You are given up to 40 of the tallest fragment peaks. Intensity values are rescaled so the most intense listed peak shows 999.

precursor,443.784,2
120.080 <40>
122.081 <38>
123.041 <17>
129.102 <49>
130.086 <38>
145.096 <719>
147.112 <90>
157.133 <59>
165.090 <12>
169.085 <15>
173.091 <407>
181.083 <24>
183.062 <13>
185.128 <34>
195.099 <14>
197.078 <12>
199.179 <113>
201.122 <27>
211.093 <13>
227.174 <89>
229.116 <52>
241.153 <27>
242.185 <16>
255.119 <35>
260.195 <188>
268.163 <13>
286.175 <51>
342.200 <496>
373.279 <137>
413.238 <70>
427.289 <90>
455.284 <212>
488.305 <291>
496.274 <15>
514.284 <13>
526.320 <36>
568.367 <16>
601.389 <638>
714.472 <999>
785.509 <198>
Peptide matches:
1. TAIIDILK, high
Mods: none
Molecular formula: C41H75N9O12
Calculated mass: 885.5535 Da
Bonds covered: 7 of 7
Order not fixed by the main ion series: none
Ion assignments:
y1-H2O: 129.102
y1-NH3: 130.086
a2: 145.096
y1: 147.112
AI-CO internal: 157.133
b2: 173.091
AI internal: 185.128
II-CO internal: 199.179
ID-CO internal: 201.122
II internal: 227.174
ID internal: 229.116
y2-H2O: 242.185
y2: 260.195
b3-H2O: 268.163
b3: 286.175
IID internal: 342.200
y3: 373.279
AIID internal: 413.238
IIDI internal: 455.284
y4: 488.305
b5-H2O: 496.274
b5: 514.284
y5: 601.389
y6: 714.472
y7: 785.509

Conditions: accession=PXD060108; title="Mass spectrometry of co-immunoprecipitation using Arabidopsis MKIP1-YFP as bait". The sample under study is from Arabidopsis thaliana. Proteins were proteolysed with trypsin. Measured on Q Exactive. Fragment peaks have been charge-reduced to 1+ wherever their charge could be determined.